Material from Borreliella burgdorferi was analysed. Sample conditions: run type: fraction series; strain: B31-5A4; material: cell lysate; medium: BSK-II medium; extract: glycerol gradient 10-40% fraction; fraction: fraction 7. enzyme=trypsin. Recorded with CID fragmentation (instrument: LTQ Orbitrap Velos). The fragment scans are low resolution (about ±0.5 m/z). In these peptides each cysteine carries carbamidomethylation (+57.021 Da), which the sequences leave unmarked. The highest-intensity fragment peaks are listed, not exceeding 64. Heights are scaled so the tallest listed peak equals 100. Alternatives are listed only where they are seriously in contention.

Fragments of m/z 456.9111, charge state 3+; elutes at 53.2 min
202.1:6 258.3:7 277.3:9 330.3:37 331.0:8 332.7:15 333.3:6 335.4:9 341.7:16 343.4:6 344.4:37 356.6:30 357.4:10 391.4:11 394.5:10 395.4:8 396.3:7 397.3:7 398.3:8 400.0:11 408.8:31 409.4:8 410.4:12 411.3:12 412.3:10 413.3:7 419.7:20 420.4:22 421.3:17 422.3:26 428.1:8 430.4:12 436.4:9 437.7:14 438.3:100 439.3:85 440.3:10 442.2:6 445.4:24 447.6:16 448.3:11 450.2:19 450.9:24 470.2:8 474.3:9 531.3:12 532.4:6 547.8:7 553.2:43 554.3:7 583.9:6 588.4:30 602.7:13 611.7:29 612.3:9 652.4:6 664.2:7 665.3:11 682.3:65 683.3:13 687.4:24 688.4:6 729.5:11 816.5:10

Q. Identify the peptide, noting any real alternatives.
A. KTTVTGVEMFQK
Conf.: confident

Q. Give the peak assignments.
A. 202.1 = a2 | 277.3 = y4++ | 335.4 = b7-H2O++ | 341.7 = y5++ | 344.4 = b7++ | 391.4 = y6++ | 408.8 = b8++ | 419.7 = y7++ | 422.3 = y3 | 430.4 = b4 | 450.9 = p-H2O+++ | 470.2 = y8++ | 474.3 = b9++ | 531.3 = b5 | 547.8 = b10++ | 553.2 = y4 | 554.3 = y4 M+1 | 588.4 = b6 | 664.2 = y5-H2O | 665.3 = y5-NH3 | 682.3 = y5 | 683.3 = y5 M+1 | 687.4 = b7 | 688.4 = b7 M+1 | 816.5 = b8

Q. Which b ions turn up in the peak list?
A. b4, b5, b6, b7, b8, b9 and b10.

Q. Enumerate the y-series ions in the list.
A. y3, y4, y5, y6, y7 and y8.